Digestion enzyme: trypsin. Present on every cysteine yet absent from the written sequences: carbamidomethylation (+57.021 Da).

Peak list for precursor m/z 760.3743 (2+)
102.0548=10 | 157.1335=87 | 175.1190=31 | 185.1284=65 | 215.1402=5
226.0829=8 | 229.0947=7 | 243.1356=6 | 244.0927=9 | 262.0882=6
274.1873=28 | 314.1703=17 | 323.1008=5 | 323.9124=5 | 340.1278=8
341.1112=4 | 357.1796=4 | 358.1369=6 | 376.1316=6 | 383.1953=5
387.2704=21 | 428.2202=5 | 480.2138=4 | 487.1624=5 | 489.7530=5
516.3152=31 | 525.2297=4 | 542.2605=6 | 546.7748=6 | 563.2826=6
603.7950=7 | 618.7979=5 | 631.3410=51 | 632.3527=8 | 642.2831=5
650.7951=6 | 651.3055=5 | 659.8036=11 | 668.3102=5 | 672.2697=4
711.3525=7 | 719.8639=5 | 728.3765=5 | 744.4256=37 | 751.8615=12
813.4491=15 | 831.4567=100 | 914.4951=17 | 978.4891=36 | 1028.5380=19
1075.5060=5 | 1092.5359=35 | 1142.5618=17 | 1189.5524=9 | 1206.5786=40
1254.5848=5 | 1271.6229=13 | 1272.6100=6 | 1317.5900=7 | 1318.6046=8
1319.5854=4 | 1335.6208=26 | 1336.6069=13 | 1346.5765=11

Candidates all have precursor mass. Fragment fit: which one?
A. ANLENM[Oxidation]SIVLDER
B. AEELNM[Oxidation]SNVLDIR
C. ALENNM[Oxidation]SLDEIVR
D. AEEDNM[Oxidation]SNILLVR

C.

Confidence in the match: 99%
Fragment annotation: imm E = 102.0548 | a2 = 157.1335 | y1 = 175.1190 | b2 = 185.1284 | int LE-CO = 215.1402 | int EN-H2O = 226.0829 | int NN = 229.0947 | int LE = 243.1356 | int EN = 244.0927 | int NM[Oxidation] = 262.0882 | y2 = 274.1873 | b3 = 314.1703 | int ENN-H2O = 340.1278 | int LEN = 357.1796 | int ENN = 358.1369 | int NNM[Oxidation] = 376.1316 | y3 = 387.2704 | b4 = 428.2202 | y8^2 = 489.7530 | y4 = 516.3152 | b5-NH3 = 525.2297 | b5 = 542.2605 | y9^2 = 546.7748 | y10^2 = 603.7950 | y5 = 631.3410 | y11-NH3^2 = 659.8036 | y11^2 = 668.3102 | b6-NH3 = 672.2697 | parent-CH4SO^2 = 728.3765 | y6 = 744.4256 | parent-NH3^2 = 751.8615 | y7-H2O = 813.4491 | y7 = 831.4567 | y8-CH4SO = 914.4951 | y8 = 978.4891 | y9-CH4SO = 1028.5380 | y9-NH3 = 1075.5060 | y9 = 1092.5359 | y10-NH3 = 1189.5524 | y10 = 1206.5786 | y11-CH4SO = 1271.6229 | y11-NH3 = 1318.6046 | y11 = 1335.6208